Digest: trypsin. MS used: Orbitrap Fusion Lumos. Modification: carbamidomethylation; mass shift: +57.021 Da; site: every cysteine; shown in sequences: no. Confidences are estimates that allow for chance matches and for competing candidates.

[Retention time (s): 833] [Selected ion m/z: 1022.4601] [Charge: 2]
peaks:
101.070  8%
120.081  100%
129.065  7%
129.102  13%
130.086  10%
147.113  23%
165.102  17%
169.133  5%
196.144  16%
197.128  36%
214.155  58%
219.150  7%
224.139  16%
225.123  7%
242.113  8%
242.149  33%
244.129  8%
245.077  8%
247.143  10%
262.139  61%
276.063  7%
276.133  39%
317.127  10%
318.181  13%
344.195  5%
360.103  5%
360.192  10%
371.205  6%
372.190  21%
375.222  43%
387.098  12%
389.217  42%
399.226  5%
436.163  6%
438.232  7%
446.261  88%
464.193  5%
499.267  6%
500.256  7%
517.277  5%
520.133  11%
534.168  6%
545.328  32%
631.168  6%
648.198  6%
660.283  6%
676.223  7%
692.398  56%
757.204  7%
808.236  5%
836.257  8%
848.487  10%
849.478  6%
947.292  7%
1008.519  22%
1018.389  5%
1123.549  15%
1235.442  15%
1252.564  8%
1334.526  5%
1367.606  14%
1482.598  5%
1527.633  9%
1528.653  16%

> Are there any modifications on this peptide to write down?
No, none to report.

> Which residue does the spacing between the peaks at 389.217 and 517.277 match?
A residue mass of 128.059, that of glutamine (Q), matches the observed gap of 128.060.

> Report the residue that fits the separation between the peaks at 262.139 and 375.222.
Spacing 113.083 -> leucine or isoleucine (L/I), residue mass 113.084.

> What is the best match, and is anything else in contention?
#1 QLFQCDEDCGVFVALDK (99%)

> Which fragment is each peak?
101.070 = a1, 120.081 = imm F, 129.102 = y1-H2O, 130.086 = y1-NH3, 147.113 = y1, 214.155 = a2, 219.150 = internal VF-CO, 224.139 = b2-H2O, 225.123 = b2-NH3, 242.149 = b2, 244.129 = y2-H2O, 245.077 = internal DE, 247.143 = internal VF, 262.139 = y2, 276.063 = internal CD, 276.133 = internal FQ, 317.127 = internal CGV, 318.181 = internal FVA, 360.103 = internal DED, 371.205 = b3-H2O, 372.190 = b3-NH3, 375.222 = y3, 389.217 = b3, 399.226 = internal VALD, 436.163 = internal FQC, 446.261 = y4, 464.193 = internal CGVF, 499.267 = b4-H2O, 500.256 = b4-NH3, 517.277 = b4, 520.133 = internal CDED, 545.328 = y5, 660.283 = b5-NH3, 692.398 = y6, 848.487 = y8, 1008.519 = y9, 1018.389 = b8-H2O, 1123.549 = y10, 1235.442 = b10-H2O, 1334.526 = b11-H2O, 1367.606 = y12, 1527.633 = y13

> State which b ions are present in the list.
b2, b3 and b4.

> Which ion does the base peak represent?
You are looking at imm F at m/z 120.081, which corresponds to the immonium ion of phenylalanine.

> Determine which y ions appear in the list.
y1, y2, y3, y4, y5, y6, y8, y9, y10, y12 and y13.